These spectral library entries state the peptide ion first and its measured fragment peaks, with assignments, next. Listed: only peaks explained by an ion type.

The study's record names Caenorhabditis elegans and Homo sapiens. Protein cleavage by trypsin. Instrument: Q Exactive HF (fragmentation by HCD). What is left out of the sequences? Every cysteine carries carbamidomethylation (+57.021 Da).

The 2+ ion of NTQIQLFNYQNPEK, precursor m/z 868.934
120.082   0.563 "immonium F"
129.103   0.608 "y1-H2O"
130.086   0.314 "y1-NH3"
136.076   0.929 "immonium Y"
147.113   0.590 "y1"
188.103   0.333 "a2"
198.088   0.388 "b2-H2O"
214.155   0.373 "int(QI-CO)"
216.099   0.631 "b2"
227.103   0.322 "int(PE)"
230.114   0.397 "int(TQ)"
242.151   0.450 "int(QI)"
326.146   0.583 "b3-H2O"
344.156   0.993 "b3"
373.209   1.000 "y3"
457.239   0.339 "b4"
487.250   0.528 "y4"
778.369   0.403 "y6"
892.419   0.455 "y7"
1039.487   0.634 "y8"
1152.570   0.553 "y9"
1280.636   0.425 "y10"
Match probability: 0.99

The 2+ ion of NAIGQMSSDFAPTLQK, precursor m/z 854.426
120.081   1.000 "immonium F"
129.103   0.545 "y1-H2O"
130.087   0.373 "y1-NH3"
147.113   0.473 "y1"
158.093   0.507 "a2"
169.097   0.202 "int(AP)"
186.088   0.776 "b2"
199.108   0.143 "int(PT)"
242.151   0.127 "int(LQ)"
257.162   0.128 "y2-H2O"
258.145   0.202 "y2-NH3"
299.172   0.682 "b3"
586.358   0.833 "y5"
657.391   0.183 "y6"
804.466   0.127 "y7"
1006.517   0.161 "y9"
1093.549   0.304 "y10"
1224.597   0.211 "y11"
1409.670   0.282 "y13"
Match probability: 0.99

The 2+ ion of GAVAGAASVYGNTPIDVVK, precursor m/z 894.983
129.103   0.520 "y1-H2O"
130.087   0.323 "y1-NH3"
136.076   0.800 "immonium Y"
147.113   0.678 "y1"
169.098   0.271 "int(SV-H2O)"
171.113   0.231 "int(AV)"
187.108   0.269 "int(SV)"
200.104   0.317 "int(AGA)"
228.135   1.000 "b3"
273.121   0.424 "int(GNT)"
326.173   0.318 "int(PID)"
425.238   0.333 "int(PIDV)"
427.232   0.279 "b6"
460.280   0.298 "y4"
670.414   0.925 "y6"
942.527   0.413 "y9"
1105.596   0.728 "y10"
1204.657   0.245 "y11"
1291.699   0.297 "y12"
Match probability: 0.99

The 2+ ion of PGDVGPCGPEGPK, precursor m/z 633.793
127.087   0.171 "a2"
129.102   0.822 "y1-H2O"
130.087   0.351 "y1-NH3"
147.113   1.000 "y1"
155.082   0.287 "b2"
244.166   0.296 "y2"
270.109   0.914 "b3"
584.307   0.200 "y6"
841.391   0.275 "y8"
898.412   0.495 "y9"
Match probability: 0.99

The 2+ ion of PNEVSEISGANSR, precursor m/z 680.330
102.056   0.083 "immonium E"
175.120   0.300 "y1"
184.108   0.154 "a2"
195.077   0.089 "b2-NH3"
212.103   0.771 "b2"
216.098   0.096 "int(SGA)"
226.082   0.070 "int(NE-H2O)"
244.093   0.186 "int(NE)"
313.150   0.093 "a3"
324.119   0.084 "b3-NH3"
341.146   0.936 "b3"
343.161   0.126 "int(NEV)"
412.222   0.085 "a4"
423.189   0.070 "b4-NH3"
440.215   0.193 "b4"
504.253   0.147 "y5"
591.286   0.487 "y6"
704.371   0.333 "y7"
833.413   0.213 "y8"
902.440   0.063 "y9-H2O"
920.445   1.000 "y9"
1019.515   0.372 "y10"
1148.560   0.279 "y11"
1262.594   0.200 "y12"
Match probability: 0.99